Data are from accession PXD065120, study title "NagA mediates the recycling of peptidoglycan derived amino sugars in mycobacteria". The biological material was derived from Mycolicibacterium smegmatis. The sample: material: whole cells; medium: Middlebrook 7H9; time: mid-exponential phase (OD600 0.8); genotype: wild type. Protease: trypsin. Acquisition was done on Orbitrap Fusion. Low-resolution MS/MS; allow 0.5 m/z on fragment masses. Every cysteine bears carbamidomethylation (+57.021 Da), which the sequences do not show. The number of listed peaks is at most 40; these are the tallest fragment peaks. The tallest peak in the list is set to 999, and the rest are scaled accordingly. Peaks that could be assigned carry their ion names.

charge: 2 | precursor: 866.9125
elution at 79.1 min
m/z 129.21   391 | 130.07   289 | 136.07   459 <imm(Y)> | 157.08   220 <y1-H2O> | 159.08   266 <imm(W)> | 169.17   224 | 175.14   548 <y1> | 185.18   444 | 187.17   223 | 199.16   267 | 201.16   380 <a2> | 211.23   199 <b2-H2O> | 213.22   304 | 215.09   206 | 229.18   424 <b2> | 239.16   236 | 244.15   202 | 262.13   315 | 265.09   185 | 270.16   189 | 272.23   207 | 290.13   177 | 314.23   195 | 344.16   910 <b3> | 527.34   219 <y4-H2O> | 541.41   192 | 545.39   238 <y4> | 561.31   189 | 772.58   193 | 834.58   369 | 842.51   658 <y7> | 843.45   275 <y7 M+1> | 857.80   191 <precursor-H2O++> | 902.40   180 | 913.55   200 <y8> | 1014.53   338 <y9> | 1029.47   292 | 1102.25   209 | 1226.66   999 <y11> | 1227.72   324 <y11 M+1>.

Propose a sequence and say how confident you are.
VEDYPDTAPAEWLAR
Confidence: 0.99
Also possible: none

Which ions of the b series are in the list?
b2 and b3.